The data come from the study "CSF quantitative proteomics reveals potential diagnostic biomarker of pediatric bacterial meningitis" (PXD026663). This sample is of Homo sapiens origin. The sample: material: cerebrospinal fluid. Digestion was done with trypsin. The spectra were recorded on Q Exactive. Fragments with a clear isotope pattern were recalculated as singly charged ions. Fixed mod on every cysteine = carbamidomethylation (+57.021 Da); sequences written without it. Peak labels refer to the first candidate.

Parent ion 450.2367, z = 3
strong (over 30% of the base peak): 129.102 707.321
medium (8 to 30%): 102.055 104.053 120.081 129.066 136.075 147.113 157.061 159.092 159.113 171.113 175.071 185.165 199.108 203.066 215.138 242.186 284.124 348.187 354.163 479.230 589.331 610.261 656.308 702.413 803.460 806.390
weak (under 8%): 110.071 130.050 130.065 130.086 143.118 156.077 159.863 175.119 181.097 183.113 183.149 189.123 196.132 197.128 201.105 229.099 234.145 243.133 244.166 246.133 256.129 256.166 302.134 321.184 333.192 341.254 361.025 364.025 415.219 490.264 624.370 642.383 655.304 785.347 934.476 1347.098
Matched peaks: 104.053 [imm. M], 129.102 [y1-H2O], 130.086 [y1-NH3], 147.113 [y1], 175.071 [a2], 203.066 [b2], 234.145 [y2], 284.124 [b3-H2O], 302.134 [b3], 341.254 [int VIK], 348.187 [y3], 354.163 [y6++], 415.219 [b4], 479.230 [y4], 624.370 [b6-H2O], 642.383 [b6], 707.321 [y6], 806.390 [y7], 934.476 [y8]
Proposed peptide: N[Deamidated]SVIKVPMMNSK [0.98]
Mods: deamidation on N1
Formula: C57H101N15O18S2
Mass error: -0.6 ppm
Explained intensity: 49%
Cleavages seen: 9 of 11
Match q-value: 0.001
From protein: Plasma protease C1 inhibitor (SERPING1, P05155)
Organism: Homo sapiens
Observed mass: 1347.688 Da
Residues whose order the peaks leave open: N1-S2, P7-M8